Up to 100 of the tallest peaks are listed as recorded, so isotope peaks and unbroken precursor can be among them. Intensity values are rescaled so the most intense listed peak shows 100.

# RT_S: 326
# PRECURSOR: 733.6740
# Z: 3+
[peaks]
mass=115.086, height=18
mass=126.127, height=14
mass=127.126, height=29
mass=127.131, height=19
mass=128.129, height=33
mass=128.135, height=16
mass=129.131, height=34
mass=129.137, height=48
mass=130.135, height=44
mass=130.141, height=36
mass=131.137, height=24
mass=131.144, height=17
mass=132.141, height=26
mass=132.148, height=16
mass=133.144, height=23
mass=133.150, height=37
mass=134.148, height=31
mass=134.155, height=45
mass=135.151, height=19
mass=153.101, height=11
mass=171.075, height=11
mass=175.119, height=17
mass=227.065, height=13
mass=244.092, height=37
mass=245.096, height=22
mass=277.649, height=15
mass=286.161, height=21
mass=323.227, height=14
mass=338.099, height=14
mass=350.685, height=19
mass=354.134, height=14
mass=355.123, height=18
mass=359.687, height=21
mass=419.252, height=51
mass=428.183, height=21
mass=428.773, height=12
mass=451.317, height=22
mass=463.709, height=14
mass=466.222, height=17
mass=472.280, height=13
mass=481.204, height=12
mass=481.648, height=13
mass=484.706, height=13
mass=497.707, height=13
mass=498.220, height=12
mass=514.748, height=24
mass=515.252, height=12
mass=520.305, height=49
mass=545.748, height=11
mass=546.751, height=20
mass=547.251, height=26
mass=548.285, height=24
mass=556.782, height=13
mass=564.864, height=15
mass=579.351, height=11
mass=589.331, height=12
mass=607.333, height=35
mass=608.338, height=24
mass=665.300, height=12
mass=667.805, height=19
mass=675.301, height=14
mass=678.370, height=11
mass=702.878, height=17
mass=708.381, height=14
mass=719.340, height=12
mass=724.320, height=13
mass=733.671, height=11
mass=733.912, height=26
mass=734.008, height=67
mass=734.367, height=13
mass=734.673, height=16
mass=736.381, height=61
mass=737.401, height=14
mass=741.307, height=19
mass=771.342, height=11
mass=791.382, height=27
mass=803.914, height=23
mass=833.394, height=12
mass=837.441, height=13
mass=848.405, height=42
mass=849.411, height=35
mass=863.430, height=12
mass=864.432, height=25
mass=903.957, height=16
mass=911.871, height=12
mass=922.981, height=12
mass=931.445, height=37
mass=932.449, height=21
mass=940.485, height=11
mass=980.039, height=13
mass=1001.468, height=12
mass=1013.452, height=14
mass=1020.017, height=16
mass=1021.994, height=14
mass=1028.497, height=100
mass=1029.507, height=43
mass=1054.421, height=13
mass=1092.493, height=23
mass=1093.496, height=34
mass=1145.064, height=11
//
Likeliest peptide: (tmtpro)-NTSEQDQPM(ox)GGWEMIR
Confidence: 0.99
Formula: C85[13C]7H144N24[15N]2O32S2 | Calculated monoisotopic mass: 2198.0057 Da | Precursor mass error: -2.5 ppm | Explained intensity: 59% | Cleavages seen: 11 of 15 | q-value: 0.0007 | Protein: Lamin-B1 (LMNB1, P20700) | Taxon: Homo sapiens | Observed mass: 2198.000 Da | Order not shown by the fragments: D6-Q7, G11-W12, E13-I15
Matched peaks:
- reporter ion, 126.127
- reporter ion, 127.126
- reporter ion, 127.131
- reporter ion, 128.129
- reporter ion, 128.135
- reporter ion, 129.131
- reporter ion, 129.137
- reporter ion, 130.135
- reporter ion, 130.141
- reporter ion, 131.137
- reporter ion, 131.144
- reporter ion, 132.141
- reporter ion, 132.148
- reporter ion, 133.144
- reporter ion, 133.150
- reporter ion, 134.148
- reporter ion, 134.155
- reporter ion, 135.151
- y1, 175.119
- b1, 419.252
- y8-CH4SO++, 466.222
- y8++, 498.220
- y9-CH4SO++, 514.748
- y9-CH4SO++ 13C, 515.252
- b2, 520.305
- y9++, 546.751
- y9++ 13C, 547.251
- y4, 548.285
- a3, 579.351
- b3-H2O, 589.331
- b3, 607.333
- b3 13C, 608.338
- a4, 708.381
- b4-NH3, 719.340
- precursor+++, 733.671
- b4, 736.381
- y6, 791.382
- y7, 848.405
- y7 13C, 849.411
- b5, 864.432
- y8-CH4SO, 931.445
- y8-CH4SO 13C, 932.449
- y9-CH4SO, 1028.497
- y9-CH4SO 13C, 1029.507
- y9, 1092.493

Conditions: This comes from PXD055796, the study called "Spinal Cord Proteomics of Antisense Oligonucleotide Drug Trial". The sample originates from Homo sapiens. The digestion used trypsin. Which instrument and fragmentation? Orbitrap Astral and HCD.